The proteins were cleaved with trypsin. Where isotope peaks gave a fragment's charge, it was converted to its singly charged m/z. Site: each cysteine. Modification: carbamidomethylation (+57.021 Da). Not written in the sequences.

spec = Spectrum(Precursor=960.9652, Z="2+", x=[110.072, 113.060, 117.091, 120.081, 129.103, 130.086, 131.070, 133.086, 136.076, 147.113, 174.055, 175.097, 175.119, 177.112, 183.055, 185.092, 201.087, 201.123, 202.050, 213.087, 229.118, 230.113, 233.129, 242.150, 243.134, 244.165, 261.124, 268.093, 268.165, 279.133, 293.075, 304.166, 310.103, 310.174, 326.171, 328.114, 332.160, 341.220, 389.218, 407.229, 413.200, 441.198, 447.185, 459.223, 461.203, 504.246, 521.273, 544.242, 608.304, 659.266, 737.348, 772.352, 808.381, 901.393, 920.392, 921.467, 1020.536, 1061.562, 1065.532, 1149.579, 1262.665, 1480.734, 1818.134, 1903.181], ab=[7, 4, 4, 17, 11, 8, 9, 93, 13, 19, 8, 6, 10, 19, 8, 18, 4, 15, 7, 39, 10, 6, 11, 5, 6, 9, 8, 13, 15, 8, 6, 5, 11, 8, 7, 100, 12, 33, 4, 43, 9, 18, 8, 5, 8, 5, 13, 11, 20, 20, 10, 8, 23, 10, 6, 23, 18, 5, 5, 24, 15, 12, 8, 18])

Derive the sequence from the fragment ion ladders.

The precursor m/z of 960.9652 at charge 2+ translates to a neutral mass of 1919.916 Da.

The y ions, taken from the C-terminus, build up from water plus a proton (19.018):
y1 147.113: +128.095 = K
y2 310.174: +163.061 = Y
y3 407.229: +97.055 = P
y4 521.273: +114.044 = N
y5 608.304: +87.031 = S
y6 737.348: +129.044 = E
y7 808.381: +71.033 = A
y8 921.467: +113.086 = L/I
y9 1020.536: +99.069 = V
y10 1149.579: +129.043 = E
y11 1262.665: +113.086 = L/I
y? 1480.734: +218.069 = a gap (could be A + M(+15.99), or M + S, in either order)
Remainder from the last y ion to MH+: 440.19 = an unassigned stretch

b ladder from the N-terminus, baseline proton = 1.007:
b2 213.087: +212.080 = a gap (could be D + P, in either order)
b3 328.114: +115.027 = D
b4 441.198: +113.084 = L/I
b? 659.266: +218.068 = a gap (could be A + M(+15.99), or M + S, in either order)
b? 772.352: +113.086 = L/I
b? 901.393: +129.041 = E

These steps get as far as [212.080 Da]DL[218.068 Da]LEVLAESNPYK, leaving the gaps open. Any L could be I.

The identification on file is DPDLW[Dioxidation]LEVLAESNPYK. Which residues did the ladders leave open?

212.080 = DP (calculated 212.080)
218.068 = W[Dioxidation] (calculated 218.069)
The whole peptide comes to 1919.915 Da, against 1919.916 measured.

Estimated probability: 90%
Fragment ions: 129.103 is y1-H2O, 130.086 is y1-NH3, 136.076 is imm Y, 147.113 is y1, 185.092 is a2, 201.087 is int. AE, 201.123 is int. DL-CO, 213.087 is b2, 229.118 is int. DL, 233.129 is int. PY-CO, 243.134 is int. LE, 261.124 is int. PY, 304.166 is int. LW[Dioxidation]-CO, 310.103 is b3-H2O, 310.174 is y2, 326.171 is int. PDL, 328.114 is b3, 332.160 is int. LW[Dioxidation], 389.218 is y3-H2O, 407.229 is y3, 413.200 is a4, 441.198 is b4, 447.185 is int. DLW[Dioxidation], 461.203 is int. W[Dioxidation]LE, 504.246 is y4-NH3, 521.273 is y4, 544.242 is int. PDLW[Dioxidation], 608.304 is y5, 659.266 is b5, 737.348 is y6, 772.352 is b6, 808.381 is y7, 901.393 is b7, 921.467 is y8, 1020.536 is y9, 1149.579 is y10, 1262.665 is y11, 1480.734 is y12